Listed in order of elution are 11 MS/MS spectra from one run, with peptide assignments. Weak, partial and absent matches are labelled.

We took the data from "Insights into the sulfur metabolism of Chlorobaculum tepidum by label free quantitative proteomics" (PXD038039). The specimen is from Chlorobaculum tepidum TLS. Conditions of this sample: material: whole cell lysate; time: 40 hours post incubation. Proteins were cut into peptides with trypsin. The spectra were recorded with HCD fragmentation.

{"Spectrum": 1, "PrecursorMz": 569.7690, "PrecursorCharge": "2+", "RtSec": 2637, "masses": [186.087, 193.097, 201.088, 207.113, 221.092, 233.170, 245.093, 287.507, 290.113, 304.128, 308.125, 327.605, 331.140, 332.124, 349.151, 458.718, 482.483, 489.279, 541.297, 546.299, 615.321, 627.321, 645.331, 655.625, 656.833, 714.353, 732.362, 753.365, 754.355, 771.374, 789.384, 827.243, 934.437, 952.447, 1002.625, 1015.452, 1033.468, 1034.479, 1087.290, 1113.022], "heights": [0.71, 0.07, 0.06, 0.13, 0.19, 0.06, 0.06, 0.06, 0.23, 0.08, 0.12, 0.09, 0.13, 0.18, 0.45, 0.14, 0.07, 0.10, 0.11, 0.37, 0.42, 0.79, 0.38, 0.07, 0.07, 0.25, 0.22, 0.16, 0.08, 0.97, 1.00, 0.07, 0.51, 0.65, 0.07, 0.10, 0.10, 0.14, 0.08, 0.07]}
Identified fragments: no ion series assigned
Candidate: no peptide assigned
Neutral mass: 1137.523 Da

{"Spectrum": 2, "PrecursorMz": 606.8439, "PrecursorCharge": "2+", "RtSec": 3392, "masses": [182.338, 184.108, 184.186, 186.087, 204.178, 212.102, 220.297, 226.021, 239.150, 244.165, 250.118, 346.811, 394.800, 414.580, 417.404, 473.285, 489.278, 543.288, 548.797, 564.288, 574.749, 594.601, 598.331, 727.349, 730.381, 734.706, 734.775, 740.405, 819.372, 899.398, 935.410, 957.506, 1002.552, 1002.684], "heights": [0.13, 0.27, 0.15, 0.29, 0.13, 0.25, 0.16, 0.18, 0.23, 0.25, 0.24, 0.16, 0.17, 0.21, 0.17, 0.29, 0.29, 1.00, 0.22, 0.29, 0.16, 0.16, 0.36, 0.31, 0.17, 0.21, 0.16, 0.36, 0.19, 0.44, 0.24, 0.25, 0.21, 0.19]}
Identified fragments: 239.150 is b2-NH3 | 473.285 is y4 | 548.797 is y10-NH3++ | 598.331 is precursor-NH3++ | 730.381 is y6 | 740.405 is b7 | 957.506 is y9
Candidate: VRAGVQEIANR 75%
Neutral mass: 1211.673 Da

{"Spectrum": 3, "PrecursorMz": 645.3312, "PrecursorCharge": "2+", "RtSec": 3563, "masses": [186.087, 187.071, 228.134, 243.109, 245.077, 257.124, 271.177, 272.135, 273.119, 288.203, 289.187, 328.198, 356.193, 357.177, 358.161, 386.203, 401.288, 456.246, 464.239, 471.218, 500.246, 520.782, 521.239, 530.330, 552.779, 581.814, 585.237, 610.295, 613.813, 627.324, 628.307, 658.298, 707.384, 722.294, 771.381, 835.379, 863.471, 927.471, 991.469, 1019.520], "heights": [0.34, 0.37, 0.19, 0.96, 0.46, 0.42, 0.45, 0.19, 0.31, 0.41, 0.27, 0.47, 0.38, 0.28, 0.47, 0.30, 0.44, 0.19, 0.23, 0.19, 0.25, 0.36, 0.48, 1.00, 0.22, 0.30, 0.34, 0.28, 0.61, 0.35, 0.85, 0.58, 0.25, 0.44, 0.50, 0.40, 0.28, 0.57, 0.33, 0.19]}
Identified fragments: no ion series assigned
Candidate: no reliable match
Neutral mass: 1288.648 Da
Some peaks fit a peptide that may have been co-isolated: GEIGVLHGSM[Oxidation]M[Oxidation]K (2+), giving 187.071 is b2 | 357.177 is b4 | 456.246 is b5 | 585.237 is y5 | 722.294 is y6 | 835.379 is y7 | 991.469 is y9

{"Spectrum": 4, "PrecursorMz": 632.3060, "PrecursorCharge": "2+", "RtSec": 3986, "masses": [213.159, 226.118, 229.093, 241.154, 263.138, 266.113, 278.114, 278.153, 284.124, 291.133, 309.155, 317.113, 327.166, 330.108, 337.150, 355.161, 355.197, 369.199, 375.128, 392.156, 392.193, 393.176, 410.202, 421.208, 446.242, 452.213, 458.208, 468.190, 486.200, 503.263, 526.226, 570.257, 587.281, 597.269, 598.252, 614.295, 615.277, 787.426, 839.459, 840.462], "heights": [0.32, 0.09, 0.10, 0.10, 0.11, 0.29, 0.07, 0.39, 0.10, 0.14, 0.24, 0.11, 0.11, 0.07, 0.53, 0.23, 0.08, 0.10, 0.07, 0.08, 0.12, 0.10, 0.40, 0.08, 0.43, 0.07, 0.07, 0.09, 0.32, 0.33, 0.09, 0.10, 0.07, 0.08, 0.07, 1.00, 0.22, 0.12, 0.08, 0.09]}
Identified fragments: no ion series assigned
Candidate: not identified
Neutral mass: 1262.597 Da

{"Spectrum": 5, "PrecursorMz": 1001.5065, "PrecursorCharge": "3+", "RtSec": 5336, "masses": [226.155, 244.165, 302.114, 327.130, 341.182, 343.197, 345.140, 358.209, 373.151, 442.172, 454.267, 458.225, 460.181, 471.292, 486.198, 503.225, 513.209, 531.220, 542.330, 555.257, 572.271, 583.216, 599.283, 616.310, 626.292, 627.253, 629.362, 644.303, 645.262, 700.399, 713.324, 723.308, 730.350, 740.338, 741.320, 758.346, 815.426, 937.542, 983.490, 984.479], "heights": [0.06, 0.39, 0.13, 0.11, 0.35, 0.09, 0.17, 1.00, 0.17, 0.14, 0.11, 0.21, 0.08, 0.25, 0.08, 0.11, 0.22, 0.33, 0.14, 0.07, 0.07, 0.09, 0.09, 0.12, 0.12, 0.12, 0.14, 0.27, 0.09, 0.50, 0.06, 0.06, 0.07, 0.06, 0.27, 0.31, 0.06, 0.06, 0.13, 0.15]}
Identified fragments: no ion series assigned
Candidate: none found
Neutral mass: 3001.498 Da

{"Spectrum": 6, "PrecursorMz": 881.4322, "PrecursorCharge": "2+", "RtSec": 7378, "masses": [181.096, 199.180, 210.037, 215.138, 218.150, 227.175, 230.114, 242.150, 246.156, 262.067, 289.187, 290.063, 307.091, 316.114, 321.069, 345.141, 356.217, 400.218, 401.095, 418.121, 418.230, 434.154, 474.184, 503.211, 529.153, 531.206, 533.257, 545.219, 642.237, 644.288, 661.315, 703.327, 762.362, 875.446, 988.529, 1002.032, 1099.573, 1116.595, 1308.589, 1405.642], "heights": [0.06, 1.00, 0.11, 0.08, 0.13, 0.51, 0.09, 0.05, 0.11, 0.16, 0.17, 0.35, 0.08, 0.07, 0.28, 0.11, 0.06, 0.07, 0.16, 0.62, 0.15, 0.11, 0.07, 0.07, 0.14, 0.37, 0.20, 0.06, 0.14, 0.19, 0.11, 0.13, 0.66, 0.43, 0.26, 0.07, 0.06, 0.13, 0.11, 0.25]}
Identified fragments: no ion series assigned
Candidate: no confident match
Neutral mass: 1760.850 Da

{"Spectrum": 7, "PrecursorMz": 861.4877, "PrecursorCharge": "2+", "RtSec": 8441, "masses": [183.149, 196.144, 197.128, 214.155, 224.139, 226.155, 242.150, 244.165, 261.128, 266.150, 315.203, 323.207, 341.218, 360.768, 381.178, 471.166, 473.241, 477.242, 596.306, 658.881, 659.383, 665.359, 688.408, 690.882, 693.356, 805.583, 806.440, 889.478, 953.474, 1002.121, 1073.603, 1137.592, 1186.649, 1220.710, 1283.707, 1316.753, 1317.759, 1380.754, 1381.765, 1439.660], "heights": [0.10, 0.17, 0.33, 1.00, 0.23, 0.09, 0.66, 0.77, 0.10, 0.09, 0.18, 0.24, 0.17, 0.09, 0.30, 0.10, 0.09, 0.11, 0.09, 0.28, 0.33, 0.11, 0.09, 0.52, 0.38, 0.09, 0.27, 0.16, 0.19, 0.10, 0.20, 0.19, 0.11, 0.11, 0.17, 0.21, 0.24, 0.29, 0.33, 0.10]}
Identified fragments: no ion series assigned
Candidate: no peptide assigned
Neutral mass: 1720.961 Da
Some peaks fit a peptide that may have been co-isolated: QIVPPADVNVIM[Oxidation]IAPK (2+), giving 242.150 is b2 | 244.165 is y2 | 315.203 is y3 | 341.218 is b3 | 688.408 is y6 | 1186.649 is y11 | 1283.707 is y12 | 1380.754 is y13

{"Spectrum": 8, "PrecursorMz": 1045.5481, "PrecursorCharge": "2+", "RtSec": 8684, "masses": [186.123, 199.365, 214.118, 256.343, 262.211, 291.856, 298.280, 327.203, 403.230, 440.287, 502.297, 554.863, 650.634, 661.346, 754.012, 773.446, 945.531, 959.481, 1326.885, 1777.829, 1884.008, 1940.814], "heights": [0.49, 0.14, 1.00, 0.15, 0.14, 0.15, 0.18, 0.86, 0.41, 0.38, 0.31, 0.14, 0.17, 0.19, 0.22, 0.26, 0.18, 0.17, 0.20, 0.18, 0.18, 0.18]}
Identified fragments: no ion series assigned
Candidate: unknown
Neutral mass: 2089.082 Da

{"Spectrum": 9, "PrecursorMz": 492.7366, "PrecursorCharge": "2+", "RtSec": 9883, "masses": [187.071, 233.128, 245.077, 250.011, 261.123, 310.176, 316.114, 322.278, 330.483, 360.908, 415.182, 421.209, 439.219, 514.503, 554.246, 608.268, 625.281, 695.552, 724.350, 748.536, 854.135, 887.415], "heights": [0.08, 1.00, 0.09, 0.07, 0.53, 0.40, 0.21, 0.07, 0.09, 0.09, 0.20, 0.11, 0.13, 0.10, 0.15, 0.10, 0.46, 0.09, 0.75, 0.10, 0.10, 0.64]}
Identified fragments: no ion series assigned
Candidate: no peptide assigned
Neutral mass: 983.459 Da

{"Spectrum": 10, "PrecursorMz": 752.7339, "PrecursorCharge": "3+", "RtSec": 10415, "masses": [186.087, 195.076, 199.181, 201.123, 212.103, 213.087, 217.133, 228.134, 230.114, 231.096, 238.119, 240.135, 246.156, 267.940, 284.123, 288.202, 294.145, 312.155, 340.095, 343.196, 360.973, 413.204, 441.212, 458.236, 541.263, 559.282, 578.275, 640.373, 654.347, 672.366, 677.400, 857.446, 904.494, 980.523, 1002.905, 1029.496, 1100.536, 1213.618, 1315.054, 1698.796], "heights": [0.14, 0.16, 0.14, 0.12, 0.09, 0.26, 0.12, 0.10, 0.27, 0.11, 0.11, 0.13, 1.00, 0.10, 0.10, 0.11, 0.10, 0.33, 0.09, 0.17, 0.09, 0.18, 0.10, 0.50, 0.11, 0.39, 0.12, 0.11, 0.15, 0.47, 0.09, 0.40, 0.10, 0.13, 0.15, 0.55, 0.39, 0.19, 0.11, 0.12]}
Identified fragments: no ion series assigned
Candidate: no reliable match
Neutral mass: 2255.180 Da
Some peaks fit a peptide that may have been co-isolated: ETVTQLLEKLAGDGQLTPDAR (3+), giving 231.096 is b2 | 246.156 is y2 | 458.236 is y4 | 559.282 is y5 | 672.366 is y6 | 857.446 is y8 | 1029.496 is y10 | 1100.536 is y11 | 1213.618 is y12

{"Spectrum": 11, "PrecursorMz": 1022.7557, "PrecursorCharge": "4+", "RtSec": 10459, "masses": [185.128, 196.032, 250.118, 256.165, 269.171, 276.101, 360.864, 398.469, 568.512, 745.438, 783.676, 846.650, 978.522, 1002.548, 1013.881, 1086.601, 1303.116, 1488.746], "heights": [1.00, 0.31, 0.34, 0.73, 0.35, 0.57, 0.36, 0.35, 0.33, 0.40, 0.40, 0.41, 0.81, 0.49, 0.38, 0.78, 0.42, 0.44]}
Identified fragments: no ion series assigned
Candidate: no peptide assigned
Neutral mass: 4086.994 Da